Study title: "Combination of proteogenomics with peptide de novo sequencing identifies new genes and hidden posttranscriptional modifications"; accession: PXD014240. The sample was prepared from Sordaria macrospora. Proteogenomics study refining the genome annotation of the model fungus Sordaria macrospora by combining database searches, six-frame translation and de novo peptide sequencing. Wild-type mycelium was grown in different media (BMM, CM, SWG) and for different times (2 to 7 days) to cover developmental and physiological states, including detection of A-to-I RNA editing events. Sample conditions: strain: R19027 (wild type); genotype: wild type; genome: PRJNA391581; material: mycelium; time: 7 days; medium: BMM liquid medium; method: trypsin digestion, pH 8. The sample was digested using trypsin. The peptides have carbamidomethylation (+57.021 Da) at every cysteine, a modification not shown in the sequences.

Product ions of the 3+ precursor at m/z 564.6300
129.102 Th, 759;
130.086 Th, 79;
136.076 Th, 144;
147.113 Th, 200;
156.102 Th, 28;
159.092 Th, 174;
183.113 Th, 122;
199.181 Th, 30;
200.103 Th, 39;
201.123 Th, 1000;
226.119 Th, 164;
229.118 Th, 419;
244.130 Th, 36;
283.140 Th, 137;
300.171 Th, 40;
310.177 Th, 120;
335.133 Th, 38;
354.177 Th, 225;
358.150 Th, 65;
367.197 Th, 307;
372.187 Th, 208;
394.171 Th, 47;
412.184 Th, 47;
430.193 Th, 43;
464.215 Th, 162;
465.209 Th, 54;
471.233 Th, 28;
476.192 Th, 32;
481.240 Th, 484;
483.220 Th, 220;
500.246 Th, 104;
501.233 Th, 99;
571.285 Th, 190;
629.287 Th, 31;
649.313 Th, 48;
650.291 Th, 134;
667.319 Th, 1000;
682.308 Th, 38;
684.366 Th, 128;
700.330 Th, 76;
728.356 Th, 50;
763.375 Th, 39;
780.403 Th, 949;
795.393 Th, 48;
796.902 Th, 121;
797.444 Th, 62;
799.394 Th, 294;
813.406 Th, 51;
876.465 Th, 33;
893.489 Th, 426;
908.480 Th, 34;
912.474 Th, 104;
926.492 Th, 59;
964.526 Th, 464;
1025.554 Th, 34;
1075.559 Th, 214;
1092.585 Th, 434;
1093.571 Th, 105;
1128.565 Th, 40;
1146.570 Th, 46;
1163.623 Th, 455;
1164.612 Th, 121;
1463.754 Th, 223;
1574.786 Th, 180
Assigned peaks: y1 = 147.11; y2 = 310.18; y3 = 367.20; y4 = 481.24; y5 = 667.32; y6 = 780.40; y7 = 893.49; y8 = 964.53; y9 = 1092.59; y10 = 1163.62; y13 = 1463.75; y14 2+ = 796.90; b2 = 229.12; b7 = 728.36; b8 = 799.39; b9 = 912.47; b10 = 1025.55; y1-H2O = 129.10; y1-NH3 = 130.09; y4-NH3 = 464.22; y5-NH3 = 650.29; y6-NH3 = 763.38; y7-NH3 = 876.47; y9-NH3 = 1075.56; y14-H2O = 1574.79; a2 = 201.12; internal-AQ = 200.10; internal-DK = 244.13; internal-LW = 300.17; internal-NGY = 335.13; internal-WNG = 358.15; internal-GDKA = 372.19; internal-EGDK = 430.19; internal-LWNG = 471.23; immonium Y = 136.08; immonium W = 159.09
Putative peptide: VEGDKAQALLWNGYK
Reliability: almost certain
Molecular formula: C77H118N20O23
Calculated mass: 1690.8679 Da
Precursor mass error: +0.2 ppm
Explained intensity: 80%
Source protein: Autophagy-related protein 27 (SMACR_07783, A0A8S8ZI10)
Residues: 224-238